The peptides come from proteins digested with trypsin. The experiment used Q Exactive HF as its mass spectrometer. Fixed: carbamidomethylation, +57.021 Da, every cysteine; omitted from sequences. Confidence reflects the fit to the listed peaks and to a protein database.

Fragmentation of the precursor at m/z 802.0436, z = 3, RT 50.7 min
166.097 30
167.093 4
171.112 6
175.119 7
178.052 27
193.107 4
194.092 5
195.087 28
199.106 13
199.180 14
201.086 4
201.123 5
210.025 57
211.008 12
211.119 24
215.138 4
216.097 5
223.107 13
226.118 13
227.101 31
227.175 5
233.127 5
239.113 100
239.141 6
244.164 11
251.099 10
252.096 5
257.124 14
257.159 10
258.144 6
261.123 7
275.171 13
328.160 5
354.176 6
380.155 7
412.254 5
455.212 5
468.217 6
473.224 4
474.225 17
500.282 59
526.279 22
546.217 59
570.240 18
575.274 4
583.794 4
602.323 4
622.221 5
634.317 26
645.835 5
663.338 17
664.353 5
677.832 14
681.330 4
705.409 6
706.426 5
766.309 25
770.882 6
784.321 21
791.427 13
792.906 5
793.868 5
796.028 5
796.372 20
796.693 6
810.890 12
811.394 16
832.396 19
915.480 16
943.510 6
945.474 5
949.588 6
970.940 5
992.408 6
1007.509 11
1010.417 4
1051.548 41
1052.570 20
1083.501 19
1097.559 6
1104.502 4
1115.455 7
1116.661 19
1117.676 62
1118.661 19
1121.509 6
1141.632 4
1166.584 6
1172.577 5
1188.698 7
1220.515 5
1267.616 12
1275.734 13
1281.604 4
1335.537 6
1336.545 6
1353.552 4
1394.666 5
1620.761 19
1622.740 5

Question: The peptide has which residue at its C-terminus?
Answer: It is lysine (K).

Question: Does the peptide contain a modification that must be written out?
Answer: No modifications to list.

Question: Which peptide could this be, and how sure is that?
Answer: HTPEGFDPELDDPYKYPQQK (0.99)

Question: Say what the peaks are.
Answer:
211.119: a2
239.113: b2
257.159: y2-H2O
258.144: y2-NH3
275.171: y2
354.176: int PQQ
455.212: int DPEL
500.282: y4
526.279: y8++
546.217: int PEGFD
570.240: int PELDD
575.274: y9-NH3++
583.794: y9++
663.338: y5
766.309: b7-H2O
784.321: b7
791.427: y6
796.028: p-H2O+++
796.372: p-NH3+++
810.890: y13++
811.394: y13++ M+1
992.408: b9-H2O
1010.417: b9
1051.548: y8
1083.501: y18++
1166.584: y9
1220.515: b11-H2O
1281.604: y10
1335.537: b12-H2O
1336.545: b12-H2O M+1
1353.552: b12
1394.666: y11
1620.761: y13

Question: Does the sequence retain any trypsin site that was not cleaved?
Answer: The count is 1, after K15.

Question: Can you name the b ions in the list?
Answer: b2, b7, b9 and b12.

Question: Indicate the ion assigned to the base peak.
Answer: m/z 239.113 is identified as b2, representing the first 2 residues (HT), charge 1+.